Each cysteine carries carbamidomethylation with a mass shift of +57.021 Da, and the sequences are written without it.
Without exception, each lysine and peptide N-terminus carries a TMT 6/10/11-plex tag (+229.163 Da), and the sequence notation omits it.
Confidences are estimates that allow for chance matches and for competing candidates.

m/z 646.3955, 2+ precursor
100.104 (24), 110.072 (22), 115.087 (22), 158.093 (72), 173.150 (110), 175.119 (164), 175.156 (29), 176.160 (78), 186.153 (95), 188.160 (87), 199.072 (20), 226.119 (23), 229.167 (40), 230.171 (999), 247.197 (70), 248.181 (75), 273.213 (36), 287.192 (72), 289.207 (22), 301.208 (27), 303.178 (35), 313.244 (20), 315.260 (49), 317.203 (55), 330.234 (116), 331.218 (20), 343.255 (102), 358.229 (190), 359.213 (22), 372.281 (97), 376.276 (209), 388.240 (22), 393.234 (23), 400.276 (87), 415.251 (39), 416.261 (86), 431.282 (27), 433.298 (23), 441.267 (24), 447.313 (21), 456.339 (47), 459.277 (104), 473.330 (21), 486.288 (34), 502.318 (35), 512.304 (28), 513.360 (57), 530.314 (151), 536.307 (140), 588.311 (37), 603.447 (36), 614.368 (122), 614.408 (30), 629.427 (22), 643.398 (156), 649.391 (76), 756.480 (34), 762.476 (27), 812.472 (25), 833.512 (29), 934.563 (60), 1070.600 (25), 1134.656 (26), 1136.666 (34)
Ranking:
- QTALLCK | firm, 99%
PTMs: only the fixed ones
Elemental formula: C51[13C]8H104N12[15N]2O15S
Precursor error: +2.3 ppm
Share of listed intensity explained: 51%
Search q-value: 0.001
Organism: Emiliania huxleyi
Fragment annotation: 230.171 (tag ion), 330.234 (a1), 358.229 (b1), 376.276 (y1), 431.282 (a2), 441.267 (b2-H2O), 459.277 (b2), 502.318 (a3), 512.304 (b3-H2O), 530.314 (b3), 536.307 (y2), 643.398 (b4), 649.391 (y3), 756.480 (b5), 762.476 (y4), 833.512 (y5), 934.563 (y6)

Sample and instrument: Sample source (organism): Emiliania huxleyi. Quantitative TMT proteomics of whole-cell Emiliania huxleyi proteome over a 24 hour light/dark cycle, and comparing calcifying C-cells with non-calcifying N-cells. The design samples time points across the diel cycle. Protease for the digest: trypsin. MS/MS on Q Exactive HF, fragmentation by HCD.